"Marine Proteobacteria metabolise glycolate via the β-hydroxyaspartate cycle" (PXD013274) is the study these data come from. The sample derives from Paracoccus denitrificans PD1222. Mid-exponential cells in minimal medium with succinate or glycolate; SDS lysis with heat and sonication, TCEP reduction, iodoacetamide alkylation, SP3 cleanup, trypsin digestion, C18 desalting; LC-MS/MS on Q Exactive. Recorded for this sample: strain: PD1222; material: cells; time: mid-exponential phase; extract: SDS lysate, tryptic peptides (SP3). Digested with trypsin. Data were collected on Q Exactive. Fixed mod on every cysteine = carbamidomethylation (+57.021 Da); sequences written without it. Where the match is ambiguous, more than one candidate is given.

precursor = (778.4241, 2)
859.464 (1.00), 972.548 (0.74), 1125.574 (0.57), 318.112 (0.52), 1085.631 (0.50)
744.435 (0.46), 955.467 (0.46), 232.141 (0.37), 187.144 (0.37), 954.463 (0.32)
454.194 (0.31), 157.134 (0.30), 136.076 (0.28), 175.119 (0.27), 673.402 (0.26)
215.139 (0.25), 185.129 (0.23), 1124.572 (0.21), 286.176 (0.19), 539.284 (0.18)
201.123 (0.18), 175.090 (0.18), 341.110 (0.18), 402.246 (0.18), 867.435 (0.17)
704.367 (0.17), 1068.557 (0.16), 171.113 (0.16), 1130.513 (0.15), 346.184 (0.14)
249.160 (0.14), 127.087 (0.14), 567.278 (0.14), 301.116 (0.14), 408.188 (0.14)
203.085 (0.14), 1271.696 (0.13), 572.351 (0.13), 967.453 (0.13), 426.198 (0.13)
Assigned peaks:
y1 +R 175.119
y3 +NI 402.246
y5 +AV 572.351
y6 +T 673.402
y7 +A 744.435
y8 +D 859.464
y9 +I 972.548
y10 +L 1085.631
y12 +GE 1271.696
b2 +LG 171.113
b5-NH3 454.194
b6-NH3 567.278
int(NGE) 301.116
Peptide: LGNGELIDATAVNIR
Assignment confidence: 99%
Could also be: none found
Modifications: none
Molecular formula: C66H114N20O23
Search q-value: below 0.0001
Protein match: Spermidine/putrescine import ATP-binding protein PotA (potA, A1B401)
Neutral mass: 1554.834 Da
Residues the ladder does not order: L1-G2, G4-E5, A11-V12, N13-I14